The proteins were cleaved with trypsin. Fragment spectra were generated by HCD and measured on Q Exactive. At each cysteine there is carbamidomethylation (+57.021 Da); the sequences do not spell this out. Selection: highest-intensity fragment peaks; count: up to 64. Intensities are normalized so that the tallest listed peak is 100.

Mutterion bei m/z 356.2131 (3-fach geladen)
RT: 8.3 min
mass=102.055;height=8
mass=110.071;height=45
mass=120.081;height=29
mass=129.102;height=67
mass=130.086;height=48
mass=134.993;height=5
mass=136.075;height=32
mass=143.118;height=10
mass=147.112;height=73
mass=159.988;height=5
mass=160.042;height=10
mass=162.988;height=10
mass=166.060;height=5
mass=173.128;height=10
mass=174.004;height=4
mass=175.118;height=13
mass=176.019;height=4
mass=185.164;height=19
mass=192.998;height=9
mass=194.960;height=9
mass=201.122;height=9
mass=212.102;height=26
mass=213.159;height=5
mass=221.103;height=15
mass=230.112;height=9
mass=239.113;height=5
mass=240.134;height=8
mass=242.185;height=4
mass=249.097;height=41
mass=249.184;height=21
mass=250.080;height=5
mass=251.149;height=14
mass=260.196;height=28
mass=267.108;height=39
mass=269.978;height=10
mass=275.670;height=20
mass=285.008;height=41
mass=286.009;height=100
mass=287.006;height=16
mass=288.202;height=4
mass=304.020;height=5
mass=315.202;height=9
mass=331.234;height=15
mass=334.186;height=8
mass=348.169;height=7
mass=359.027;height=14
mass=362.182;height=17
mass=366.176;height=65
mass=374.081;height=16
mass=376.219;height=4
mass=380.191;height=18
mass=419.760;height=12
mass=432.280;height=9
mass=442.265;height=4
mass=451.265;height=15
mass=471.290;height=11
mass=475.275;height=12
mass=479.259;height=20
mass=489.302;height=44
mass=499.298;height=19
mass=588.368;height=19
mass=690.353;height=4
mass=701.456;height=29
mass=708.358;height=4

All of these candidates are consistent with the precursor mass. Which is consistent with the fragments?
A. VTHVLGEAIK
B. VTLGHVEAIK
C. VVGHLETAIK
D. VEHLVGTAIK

Best fit: D
Count of matched b and y ions: 5 for A, 4 for B, 4 for C and 11 for D.

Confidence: 99%
Peaks accounted for:
147.11  y(1)
129.10  y(1)-H2O
366.18  b(3)
130.09  y(1)-NH3
110.07  imm H
489.30  y(5)
701.46  y(7)
260.20  y(2)
212.10  internal-GTA-H2O
479.26  b(4)
588.37  y(6)
380.19  internal-EHL
362.18  internal-EHL-H2O
331.23  y(3)
451.27  a(4)
475.28  y(9)-H2O++
419.76  y(8)++
471.29  y(5)-H2O
201.12  a(2)
432.28  y(4)
230.11  internal-GTA
102.06  imm E
240.13  b(4)++
348.17  b(3)-H2O
242.19  y(2)-H2O